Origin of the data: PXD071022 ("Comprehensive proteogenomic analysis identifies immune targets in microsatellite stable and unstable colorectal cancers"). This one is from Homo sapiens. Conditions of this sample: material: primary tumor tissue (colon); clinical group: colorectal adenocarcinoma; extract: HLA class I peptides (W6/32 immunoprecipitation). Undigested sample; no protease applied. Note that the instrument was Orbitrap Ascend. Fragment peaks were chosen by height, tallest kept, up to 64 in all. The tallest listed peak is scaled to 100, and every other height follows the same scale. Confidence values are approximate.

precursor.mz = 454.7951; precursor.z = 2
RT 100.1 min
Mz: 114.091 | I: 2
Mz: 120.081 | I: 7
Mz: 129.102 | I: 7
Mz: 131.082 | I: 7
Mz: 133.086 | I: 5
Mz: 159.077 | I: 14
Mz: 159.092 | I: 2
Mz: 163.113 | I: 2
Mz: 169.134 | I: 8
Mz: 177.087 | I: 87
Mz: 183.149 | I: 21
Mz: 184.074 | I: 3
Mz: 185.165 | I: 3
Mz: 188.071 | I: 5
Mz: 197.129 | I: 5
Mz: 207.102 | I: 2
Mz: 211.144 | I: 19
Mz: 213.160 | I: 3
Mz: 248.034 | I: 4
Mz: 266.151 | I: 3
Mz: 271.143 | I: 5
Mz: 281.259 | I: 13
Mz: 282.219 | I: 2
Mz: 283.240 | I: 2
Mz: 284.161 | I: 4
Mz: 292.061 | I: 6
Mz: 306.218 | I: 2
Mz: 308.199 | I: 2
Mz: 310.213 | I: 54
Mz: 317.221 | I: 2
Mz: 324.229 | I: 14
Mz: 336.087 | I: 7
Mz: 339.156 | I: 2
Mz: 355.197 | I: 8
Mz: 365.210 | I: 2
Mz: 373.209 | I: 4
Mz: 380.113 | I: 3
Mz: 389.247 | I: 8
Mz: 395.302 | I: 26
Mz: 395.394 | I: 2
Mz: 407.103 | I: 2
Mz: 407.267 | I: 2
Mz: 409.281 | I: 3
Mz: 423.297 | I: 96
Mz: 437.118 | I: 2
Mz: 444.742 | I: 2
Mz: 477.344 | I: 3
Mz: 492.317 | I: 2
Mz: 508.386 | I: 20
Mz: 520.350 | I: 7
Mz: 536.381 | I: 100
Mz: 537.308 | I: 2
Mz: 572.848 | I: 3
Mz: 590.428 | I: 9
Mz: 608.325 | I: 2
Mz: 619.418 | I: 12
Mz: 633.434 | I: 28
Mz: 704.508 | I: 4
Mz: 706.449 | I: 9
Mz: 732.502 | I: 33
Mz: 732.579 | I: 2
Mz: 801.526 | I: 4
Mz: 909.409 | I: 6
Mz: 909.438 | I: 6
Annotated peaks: 159.077 [y2-H2O], 169.134 [int PV-CO], 177.087 [y2], 183.149 [a2], 185.165 [int IV-CO], 197.129 [int PV], 211.144 [b2], 213.160 [int IV], 266.151 [int PVS-H2O], 284.161 [int PVS], 306.218 [b3-H2O], 310.213 [int PIV], 324.229 [b3], 355.197 [y4-H2O], 373.209 [y4], 395.302 [a4], 409.281 [int VLPV], 423.297 [b4], 508.386 [a5], 520.350 [int PIVLP], 536.381 [b5], 619.418 [int PIVLPV], 633.434 [b6], 704.508 [a7], 732.502 [b7], 801.526 [b8-H2O]
Match: IPIVLPVSA
Estimated probability: 99%
Modified residues: none; Monoisotopic mass: 907.5743 Da; Error: +1.5 ppm; Share of listed intensity explained: 79%; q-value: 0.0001; Taxon: Homo sapiens; Observed mass: 907.576 Da; Residues the ladder does not order: I1-P2, S8-A9